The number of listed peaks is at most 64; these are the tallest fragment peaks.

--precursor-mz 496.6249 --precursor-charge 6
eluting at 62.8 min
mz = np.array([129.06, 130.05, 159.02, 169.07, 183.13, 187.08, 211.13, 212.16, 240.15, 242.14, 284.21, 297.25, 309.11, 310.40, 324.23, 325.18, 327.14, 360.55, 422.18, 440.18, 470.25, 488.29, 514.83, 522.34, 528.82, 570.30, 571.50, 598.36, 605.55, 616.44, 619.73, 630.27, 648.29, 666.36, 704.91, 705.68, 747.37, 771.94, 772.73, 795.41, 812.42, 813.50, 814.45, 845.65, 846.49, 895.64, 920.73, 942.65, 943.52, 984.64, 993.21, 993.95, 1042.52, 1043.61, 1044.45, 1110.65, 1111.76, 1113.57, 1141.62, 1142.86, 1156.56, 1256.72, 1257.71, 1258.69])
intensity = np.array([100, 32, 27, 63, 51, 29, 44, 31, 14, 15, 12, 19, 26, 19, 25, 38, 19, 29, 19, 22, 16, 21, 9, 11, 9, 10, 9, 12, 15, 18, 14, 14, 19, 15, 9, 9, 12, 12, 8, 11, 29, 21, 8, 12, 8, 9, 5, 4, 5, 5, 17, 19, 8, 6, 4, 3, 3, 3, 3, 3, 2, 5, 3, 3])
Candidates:
1. AASIPVPLIKPVVFTGKDVTEPVKGFHK (confidence 99%)
Modified residues: none | Molecular formula: C141H228N34O36 | Error: +0.1 ppm | Explained intensity: 35% | Backbone bonds with an ion: 13 of 27 | Residues whose order the peaks leave open: A1-P5, V6-L8, I9-K10, T15-K17, T20-E21, P22-V23, G25-F26, H27-K28
Marked peaks: 129.06 y1-H2O, 284.21 y2, 325.18 b4-H2O, 422.18 b5-H2O, 440.18 b5, 470.25 y4-H2O, 488.29 y4, 598.36 y5-H2O, 616.44 y5, 630.27 y17 3+, 771.94 y14 2+, 795.41 y7-NH3, 812.42 y7, 845.65 y15 2+, 993.21 y18 2+, 1042.52 y9, 1043.61 y9 13C, 1113.57 y20 2+, 1141.62 y10, 1256.72 y11, 1257.71 y11 13C

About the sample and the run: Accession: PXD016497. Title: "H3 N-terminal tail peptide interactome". Sample origin: Xenopus laevis. The sample: material: egg extract; extract: biotinylated H3.3 N-terminal tail peptide pull-down, streptavidin beads. Enzyme: trypsin. How were the spectra acquired? On Orbitrap Fusion, using HCD. The fragment scans are low resolution (about ±0.5 m/z).